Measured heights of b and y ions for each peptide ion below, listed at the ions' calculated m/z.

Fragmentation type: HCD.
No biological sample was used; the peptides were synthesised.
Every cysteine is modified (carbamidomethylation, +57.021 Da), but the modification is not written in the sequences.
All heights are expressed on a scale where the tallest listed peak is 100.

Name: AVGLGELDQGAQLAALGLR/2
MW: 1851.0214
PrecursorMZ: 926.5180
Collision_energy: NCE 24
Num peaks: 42
171.113 13 b2+
175.119 24 y1+
228.134 42 b3+
288.203 11 y2+
341.218 25 b4+
345.224 100 y3+
398.240 10 b5+
458.309 52 y4+
527.282 37 b6+
529.346 71 y5+
549.325 1 y11++
600.383 58 y6+
606.838 1 y12++
640.366 29 b7+
663.380 4 y13++
713.467 35 y7+
727.902 2 y14++
755.393 22 b8+
756.412 19 y15++
812.954 13 y16++
841.465 53 y17++
841.525 18 y8+
883.452 17 b9+
890.999 4 y18++
912.562 19 y9+
940.473 6 b10+
969.584 65 y10+
1011.511 7 b11+
1097.643 33 y11+
1139.569 6 b12+
1212.670 52 y12+
1252.653 8 b13+
1323.690 8 b14+
1325.754 29 y13+
1394.727 6 b15+
1454.796 8 y14+
1507.812 7 b16+
1511.818 24 y15+
1564.833 1 b17+
1624.902 1 y16+
1677.917 1 b18+
1681.923 2 y17+

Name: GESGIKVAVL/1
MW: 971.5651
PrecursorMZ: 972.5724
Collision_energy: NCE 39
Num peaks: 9
187.071 87 b2+
274.103 41 b3+
331.125 100 b4+
444.209 65 b5+
529.371 14 y5+
572.304 11 b6+
671.372 57 b7+
742.409 25 b8+
841.478 8 b9+

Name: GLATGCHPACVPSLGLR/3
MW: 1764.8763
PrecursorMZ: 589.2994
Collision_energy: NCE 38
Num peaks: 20
171.113 36 b2+
175.119 15 y1+
242.150 6 b3+
321.700 7 y6++
345.224 6 y3+
458.309 6 y4+
535.295 4 y10++
545.341 15 y5+
603.824 5 y11++
642.393 71 y6+
697.309 1 b7+
712.350 3 y13++
741.462 10 y7+
762.874 6 y14++
798.393 6 y15++
901.492 15 y8+
972.530 13 y9+
1025.429 1 b10+
1069.582 100 y10+
1206.641 5 y11+

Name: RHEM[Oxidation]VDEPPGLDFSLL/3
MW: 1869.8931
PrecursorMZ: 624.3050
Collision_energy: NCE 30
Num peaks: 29
132.102 32 y1+
212.109 1 b3++
245.186 28 y2+
285.626 5 b4++
294.167 7 b2+
332.218 2 y3+
335.160 3 b5++
392.674 24 b6++
423.210 6 b3+
457.195 16 b7++
505.722 56 b8++
554.248 8 b9++
570.245 7 b4+
582.759 72 b10++
594.313 2 y5+
639.301 24 b11++
669.314 13 b5+
696.814 82 b12++
770.348 7 b13++
784.341 28 b6+
813.865 10 b14++
861.472 2 y8+
870.406 2 b15++
913.383 100 b7+
958.524 3 y9+
1010.436 15 b8+
1164.510 11 b10+
1277.594 7 b11+
1392.621 7 b12+

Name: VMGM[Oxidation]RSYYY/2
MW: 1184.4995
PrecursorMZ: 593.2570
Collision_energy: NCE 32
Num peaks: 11
182.081 70 y1+
231.116 21 b2+
288.138 6 b3+
345.145 30 y2+
543.723 6 y8++
678.306 11 b6+
751.341 10 y5+
841.370 63 b7+
955.398 100 y7+
1004.433 27 b8+
1086.438 36 y8+